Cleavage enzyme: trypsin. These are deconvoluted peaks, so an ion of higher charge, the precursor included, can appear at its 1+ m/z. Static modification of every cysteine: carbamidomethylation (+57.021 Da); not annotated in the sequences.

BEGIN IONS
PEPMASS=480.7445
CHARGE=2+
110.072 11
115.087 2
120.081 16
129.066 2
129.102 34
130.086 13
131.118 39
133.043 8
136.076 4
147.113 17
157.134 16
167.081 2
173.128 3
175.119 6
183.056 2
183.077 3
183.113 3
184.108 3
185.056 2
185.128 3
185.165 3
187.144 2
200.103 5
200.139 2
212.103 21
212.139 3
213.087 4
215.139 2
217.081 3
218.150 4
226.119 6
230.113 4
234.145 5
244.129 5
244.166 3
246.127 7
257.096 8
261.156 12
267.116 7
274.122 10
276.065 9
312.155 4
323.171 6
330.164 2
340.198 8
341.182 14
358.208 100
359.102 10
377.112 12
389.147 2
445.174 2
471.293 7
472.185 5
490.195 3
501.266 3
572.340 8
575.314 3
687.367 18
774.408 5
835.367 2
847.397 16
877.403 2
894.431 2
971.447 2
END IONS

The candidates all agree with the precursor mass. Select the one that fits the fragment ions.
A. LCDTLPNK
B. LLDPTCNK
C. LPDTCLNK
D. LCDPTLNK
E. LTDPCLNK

A: LCDTLPNK. The b and y ion matches total 10 for A, 3 for B, 3 for C, 7 for D and 5 for E.

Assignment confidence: almost certain
Explained peaks:
147.11  y1 +K
261.16  y2 +N
358.21  y3 +P
471.29  y4 +L
572.34  y5 +T
687.37  y6 +D
847.40  y7 +C
274.12  b2 +LC
389.15  b3 +D
490.20  b4 +T
129.10  y1-H2O
130.09  y1-NH3
244.13  y2-NH3
340.20  y3-H2O
341.18  y3-NH3
472.19  b4-H2O
246.13  a2
184.11  internal PN-CO
187.14  internal TL-CO
212.10  internal PN
215.14  internal TL
217.08  internal DT
276.07  internal CD
312.16  internal DTL-H2O
330.16  internal DTL
359.10  internal CDT-H2O
377.11  internal CDT
133.04  imm(C(cam))